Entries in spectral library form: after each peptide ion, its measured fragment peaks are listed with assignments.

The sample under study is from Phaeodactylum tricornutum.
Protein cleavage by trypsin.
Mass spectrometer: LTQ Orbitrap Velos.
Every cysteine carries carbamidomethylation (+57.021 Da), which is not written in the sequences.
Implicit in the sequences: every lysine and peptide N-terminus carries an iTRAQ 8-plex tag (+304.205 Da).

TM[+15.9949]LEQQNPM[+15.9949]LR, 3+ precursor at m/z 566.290
101.071	10	immonium Q
102.055	12	immonium E
147.110	5	?
157.097	5	?
158.082	8	?
159.104	7	?
161.111	10	?
162.095	8	?
162.114	12	?
166.102	57	?
175.119	8	y1
193.141	7	?
219.194	18	?
221.193	6	?
240.098	7	?
243.134	8	int(LE)
244.089	32	?
257.125	5	int(QQ)
266.650	17	y4²⁺
268.145	41	?
277.150	18	?
288.202	5	y2
305.209	8	?
306.642	5	?
323.223	100	?
333.692	12	?
366.215	7	?
388.248	7	?
398.214	21	?
406.258	10	b1
412.772	5	?
451.312	12	?
451.730	5	y7²⁺
468.295	7	y4-CH4SO
491.298	32	?
505.315	32	?
526.273	9	?
532.291	62	y4
539.282	6	?
544.951	6	?
553.293	64	b2
560.604	5	?
583.292	8	?
638.375	5	a3
646.334	43	y5
657.870	9	?
658.380	10	?
666.377	44	b3
710.392	5	y6-CH4SO
763.422	6	?
763.926	7	?
774.393	38	y6
795.419	42	b4
798.944	9	?
799.440	19	?
825.386	5	?
838.457	6	y7-CH4SO
885.423	17	y7-NH3
902.450	41	y7
923.479	20	b5
1014.481	7	y8-NH3
1031.501	10	y8
1051.530	5	b6
1165.575	8	b7
Confidence: 99%

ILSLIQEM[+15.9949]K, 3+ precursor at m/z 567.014
101.071	14	immonium Q
102.055	5	immonium E
141.094	6	?
143.101	6	?
145.102	7	?
147.109	8	?
149.116	5	?
173.129	4	int(LS-CO)
175.119	5	?
201.123	6	int(LS)
201.184	13	?
203.184	5	?
219.194	24	?
221.195	7	?
223.201	7	?
242.150	14	int(IQ)
258.108	11	int(QE)
267.681	8	y2-CH4SO²⁺
299.680	7	y2²⁺
300.703	21	?
305.209	25	intact tag
309.709	8	?
322.234	10	?
323.242	6	?
357.245	14	?
387.225	8	?
387.717	10	?
388.116	5	?
390.299	6	a1
418.293	51	b1
419.224	26	y4-H2O²⁺
419.719	6	y4-NH3²⁺
451.316	55	y1
467.250	7	?
481.560	6	?
481.811	6	?
497.561	4	?
497.811	4	?
525.579	4	?
531.378	34	b2
534.352	20	y2-CH4SO
598.349	27	y2
600.400	59	b3-H2O
617.413	6	?
618.410	92	b3
645.381	6	?
663.395	24	y3-CH4SO
685.492	4	?
703.499	13	a4
709.384	10	y3-H2O
713.484	44	b4-H2O
727.394	40	y3
730.503	5	?
731.494	100	b4
773.432	5	?
774.425	18	?
791.453	17	y4-CH4SO
837.433	4	y4-H2O
838.424	20	y4-NH3
844.579	37	b5
855.452	26	y4
904.533	4	y5-CH4SO
968.536	7	y5
972.636	10	b6
Confidence: 99%